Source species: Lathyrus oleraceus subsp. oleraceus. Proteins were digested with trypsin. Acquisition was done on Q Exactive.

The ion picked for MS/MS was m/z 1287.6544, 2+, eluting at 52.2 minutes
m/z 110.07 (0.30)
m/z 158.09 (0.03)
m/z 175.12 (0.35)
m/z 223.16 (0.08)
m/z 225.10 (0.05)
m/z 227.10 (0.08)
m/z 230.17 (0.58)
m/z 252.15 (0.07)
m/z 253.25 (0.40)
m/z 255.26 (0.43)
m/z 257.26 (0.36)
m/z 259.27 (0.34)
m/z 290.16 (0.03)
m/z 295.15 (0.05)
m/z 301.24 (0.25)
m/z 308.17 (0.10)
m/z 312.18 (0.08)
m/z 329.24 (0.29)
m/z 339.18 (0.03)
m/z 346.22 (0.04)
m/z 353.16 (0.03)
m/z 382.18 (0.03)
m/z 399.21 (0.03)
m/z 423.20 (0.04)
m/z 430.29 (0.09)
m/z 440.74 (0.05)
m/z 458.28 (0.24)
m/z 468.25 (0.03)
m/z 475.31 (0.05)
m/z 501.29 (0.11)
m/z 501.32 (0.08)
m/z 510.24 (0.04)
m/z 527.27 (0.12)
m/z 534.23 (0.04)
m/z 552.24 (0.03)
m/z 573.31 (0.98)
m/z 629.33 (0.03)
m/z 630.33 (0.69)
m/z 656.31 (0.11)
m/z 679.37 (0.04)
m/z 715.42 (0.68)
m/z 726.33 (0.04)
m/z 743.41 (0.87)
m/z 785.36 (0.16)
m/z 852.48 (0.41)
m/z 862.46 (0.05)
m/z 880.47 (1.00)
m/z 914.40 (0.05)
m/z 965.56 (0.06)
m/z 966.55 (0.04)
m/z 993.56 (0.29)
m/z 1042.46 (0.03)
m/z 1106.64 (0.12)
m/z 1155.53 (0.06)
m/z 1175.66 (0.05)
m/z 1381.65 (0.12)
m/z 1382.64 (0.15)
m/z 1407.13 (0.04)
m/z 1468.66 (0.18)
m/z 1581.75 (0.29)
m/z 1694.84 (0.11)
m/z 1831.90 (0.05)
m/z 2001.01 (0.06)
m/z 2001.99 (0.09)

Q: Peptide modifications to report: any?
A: Yes, the peptide has a TMT 6/10/11-plex tag on the N-terminus.

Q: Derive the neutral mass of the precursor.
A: From (m/z − 1.00728) × 2 we get 2573.294 Da.

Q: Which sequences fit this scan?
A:
* [TMT6plex]-VEDGLHIISPELQEEEQSHR (confidence 0.99)

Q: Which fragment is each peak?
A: immonium H (110.07); y1-17 (158.09); y1 (175.12); internal-SH (225.10); internal-PE (227.10); intact tag (230.17); y2-17 (295.15); a1 (301.24); internal-GLH (308.17); y2 (312.18); b1 (329.24); internal-QSH (353.16); y3-17 (382.18); y3 (399.21); internal-DGLH (423.20); a2 (430.29); b2 (458.28); internal-PELQ (468.25); y4-17 (510.24); y4 (527.27); b3 (573.31); b4 (630.33); y5 (656.31); a5 (715.42); y12-17(2+) (726.33); b5 (743.41); y6 (785.36); a6 (852.48); b6-18 (862.46); b6 (880.47); y7 (914.40); a7 (965.56); b7 (993.56); y8 (1042.46); b8 (1106.64); y9 (1155.53); b9-18 (1175.66); y12 (1468.66); y13 (1581.75); y14 (1694.84); y15 (1831.90); y17 (2001.99)

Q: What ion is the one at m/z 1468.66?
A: Peak at m/z 1468.66, assigned y12: the last 12 residues (SPELQEEEQSHR), charge 1+.

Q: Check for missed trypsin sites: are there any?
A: The peptide contains none.

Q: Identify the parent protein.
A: Cupin type-1 domain-containing protein (KIW84_061704, A0A9D4W4Y0, Pisum sativum), residues 272 to 291.

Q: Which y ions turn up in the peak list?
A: y1, y2, y3, y4, y5, y6, y7, y8, y9, y12, y13, y14, y15 and y17.